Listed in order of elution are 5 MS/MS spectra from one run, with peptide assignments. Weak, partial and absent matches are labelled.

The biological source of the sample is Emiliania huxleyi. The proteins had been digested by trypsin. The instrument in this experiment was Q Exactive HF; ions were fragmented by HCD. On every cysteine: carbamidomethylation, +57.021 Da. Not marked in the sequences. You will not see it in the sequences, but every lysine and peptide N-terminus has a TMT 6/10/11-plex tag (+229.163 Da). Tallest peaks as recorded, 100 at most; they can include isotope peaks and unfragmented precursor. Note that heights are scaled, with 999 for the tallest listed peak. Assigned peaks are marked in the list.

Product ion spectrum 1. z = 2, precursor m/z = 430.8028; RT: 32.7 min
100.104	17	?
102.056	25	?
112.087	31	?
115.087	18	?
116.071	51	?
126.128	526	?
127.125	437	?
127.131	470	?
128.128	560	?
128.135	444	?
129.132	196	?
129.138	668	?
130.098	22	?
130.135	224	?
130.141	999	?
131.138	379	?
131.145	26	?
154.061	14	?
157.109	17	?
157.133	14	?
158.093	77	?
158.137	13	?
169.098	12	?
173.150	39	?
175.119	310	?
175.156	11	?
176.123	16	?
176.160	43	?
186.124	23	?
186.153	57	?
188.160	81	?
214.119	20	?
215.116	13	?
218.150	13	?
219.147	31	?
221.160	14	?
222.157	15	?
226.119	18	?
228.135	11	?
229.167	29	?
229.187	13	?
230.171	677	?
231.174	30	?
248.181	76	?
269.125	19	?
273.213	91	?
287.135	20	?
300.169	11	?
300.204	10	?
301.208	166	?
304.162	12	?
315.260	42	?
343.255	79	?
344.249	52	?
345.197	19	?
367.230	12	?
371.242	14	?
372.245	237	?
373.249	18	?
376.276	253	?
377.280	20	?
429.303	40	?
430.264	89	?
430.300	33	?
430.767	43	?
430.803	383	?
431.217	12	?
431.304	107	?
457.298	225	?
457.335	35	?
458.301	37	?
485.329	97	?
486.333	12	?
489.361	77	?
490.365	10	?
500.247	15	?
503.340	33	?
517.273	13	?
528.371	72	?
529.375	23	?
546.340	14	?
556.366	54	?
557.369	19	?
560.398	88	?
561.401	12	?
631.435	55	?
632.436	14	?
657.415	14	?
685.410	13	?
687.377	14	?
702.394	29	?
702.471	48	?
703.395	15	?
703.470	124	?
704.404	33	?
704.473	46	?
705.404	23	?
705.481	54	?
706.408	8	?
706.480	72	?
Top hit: unknown

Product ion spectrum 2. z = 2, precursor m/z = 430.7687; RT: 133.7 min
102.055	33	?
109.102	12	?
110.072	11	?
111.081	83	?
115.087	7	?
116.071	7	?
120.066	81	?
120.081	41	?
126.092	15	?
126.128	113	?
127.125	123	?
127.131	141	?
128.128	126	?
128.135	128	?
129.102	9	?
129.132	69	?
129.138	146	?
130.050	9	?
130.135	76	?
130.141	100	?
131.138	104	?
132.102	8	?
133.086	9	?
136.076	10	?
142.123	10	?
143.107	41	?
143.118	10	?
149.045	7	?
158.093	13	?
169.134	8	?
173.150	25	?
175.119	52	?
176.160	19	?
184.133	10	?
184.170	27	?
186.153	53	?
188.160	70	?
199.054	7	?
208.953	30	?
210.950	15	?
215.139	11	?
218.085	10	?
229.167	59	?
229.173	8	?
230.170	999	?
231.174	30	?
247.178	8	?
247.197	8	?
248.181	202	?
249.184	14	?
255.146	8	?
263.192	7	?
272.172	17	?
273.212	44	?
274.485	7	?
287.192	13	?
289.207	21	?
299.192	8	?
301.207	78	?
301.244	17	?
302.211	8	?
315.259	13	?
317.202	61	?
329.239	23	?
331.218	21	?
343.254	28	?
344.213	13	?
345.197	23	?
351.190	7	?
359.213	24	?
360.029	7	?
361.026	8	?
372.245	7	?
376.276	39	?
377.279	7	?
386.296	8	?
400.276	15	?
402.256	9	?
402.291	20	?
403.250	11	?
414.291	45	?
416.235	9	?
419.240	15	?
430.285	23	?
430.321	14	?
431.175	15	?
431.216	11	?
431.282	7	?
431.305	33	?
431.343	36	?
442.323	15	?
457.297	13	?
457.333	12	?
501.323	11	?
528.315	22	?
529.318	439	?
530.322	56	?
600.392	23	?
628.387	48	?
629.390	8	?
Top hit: no peptide assigned

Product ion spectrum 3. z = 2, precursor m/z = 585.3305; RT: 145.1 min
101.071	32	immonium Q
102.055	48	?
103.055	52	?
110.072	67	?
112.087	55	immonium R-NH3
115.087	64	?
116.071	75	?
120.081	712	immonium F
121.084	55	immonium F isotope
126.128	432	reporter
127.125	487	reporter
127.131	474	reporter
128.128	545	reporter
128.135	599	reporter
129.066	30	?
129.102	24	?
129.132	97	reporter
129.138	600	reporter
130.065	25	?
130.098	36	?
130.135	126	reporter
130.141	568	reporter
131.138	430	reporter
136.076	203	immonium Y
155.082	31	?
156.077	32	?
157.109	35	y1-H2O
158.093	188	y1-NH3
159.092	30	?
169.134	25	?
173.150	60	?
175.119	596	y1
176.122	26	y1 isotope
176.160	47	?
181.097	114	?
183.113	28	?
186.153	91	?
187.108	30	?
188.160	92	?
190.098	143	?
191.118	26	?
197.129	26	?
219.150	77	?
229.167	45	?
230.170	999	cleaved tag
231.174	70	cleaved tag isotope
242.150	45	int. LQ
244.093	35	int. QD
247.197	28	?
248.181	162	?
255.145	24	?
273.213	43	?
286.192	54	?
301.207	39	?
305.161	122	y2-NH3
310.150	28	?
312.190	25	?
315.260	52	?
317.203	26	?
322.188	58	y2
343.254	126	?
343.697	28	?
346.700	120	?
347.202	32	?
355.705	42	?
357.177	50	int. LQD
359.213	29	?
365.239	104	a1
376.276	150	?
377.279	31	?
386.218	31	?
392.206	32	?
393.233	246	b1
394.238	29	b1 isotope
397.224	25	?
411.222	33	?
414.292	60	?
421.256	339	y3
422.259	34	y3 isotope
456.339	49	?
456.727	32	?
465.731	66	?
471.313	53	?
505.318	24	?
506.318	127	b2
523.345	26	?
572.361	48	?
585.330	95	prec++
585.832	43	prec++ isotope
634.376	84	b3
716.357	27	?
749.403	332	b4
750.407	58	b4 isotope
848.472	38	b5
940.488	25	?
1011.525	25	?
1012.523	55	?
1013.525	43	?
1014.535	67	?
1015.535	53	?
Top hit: YLQDVFR
Chance of being right: 75%

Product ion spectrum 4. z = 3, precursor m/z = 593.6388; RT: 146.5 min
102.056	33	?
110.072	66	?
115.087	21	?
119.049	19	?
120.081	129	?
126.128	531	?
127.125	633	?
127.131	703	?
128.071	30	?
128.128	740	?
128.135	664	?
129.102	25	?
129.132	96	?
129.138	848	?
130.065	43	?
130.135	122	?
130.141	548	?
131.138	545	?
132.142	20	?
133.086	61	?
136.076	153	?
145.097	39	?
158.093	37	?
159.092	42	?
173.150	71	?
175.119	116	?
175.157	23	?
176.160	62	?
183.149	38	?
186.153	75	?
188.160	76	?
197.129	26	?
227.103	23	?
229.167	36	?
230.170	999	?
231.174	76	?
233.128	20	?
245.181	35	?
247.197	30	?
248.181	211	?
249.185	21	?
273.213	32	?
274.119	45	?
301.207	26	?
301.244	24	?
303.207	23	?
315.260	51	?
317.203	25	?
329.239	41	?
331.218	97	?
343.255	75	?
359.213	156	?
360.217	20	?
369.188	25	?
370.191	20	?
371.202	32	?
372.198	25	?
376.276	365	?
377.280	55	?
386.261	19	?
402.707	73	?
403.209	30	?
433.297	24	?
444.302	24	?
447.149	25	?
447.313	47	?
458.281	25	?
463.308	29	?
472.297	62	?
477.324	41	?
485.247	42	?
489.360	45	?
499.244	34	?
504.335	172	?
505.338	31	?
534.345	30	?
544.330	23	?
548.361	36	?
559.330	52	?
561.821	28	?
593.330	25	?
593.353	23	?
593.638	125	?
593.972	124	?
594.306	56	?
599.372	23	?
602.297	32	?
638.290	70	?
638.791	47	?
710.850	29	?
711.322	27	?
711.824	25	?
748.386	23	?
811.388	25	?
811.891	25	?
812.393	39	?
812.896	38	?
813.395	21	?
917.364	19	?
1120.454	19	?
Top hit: not identified

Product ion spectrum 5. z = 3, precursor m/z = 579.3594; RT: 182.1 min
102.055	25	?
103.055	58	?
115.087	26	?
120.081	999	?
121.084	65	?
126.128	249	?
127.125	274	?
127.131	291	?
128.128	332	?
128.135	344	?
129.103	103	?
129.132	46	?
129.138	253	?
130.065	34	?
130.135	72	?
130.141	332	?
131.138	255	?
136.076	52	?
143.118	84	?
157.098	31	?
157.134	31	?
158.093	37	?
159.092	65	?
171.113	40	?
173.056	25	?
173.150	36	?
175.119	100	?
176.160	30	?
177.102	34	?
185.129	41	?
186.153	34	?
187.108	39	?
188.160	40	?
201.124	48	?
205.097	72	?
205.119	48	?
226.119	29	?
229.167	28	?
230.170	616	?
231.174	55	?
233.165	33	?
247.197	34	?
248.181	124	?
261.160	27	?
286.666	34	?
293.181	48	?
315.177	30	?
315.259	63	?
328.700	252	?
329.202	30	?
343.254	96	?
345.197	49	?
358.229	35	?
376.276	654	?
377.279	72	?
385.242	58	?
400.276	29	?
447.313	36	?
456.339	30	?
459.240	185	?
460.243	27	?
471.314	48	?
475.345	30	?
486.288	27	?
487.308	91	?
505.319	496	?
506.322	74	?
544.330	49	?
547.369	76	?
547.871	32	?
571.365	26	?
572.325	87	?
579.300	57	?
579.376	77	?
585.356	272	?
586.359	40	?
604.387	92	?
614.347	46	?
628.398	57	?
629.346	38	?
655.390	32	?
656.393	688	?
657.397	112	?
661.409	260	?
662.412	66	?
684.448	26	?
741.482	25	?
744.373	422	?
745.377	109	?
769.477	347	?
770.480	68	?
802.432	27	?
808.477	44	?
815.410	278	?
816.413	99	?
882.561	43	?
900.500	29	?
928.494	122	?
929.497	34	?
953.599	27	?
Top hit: not identified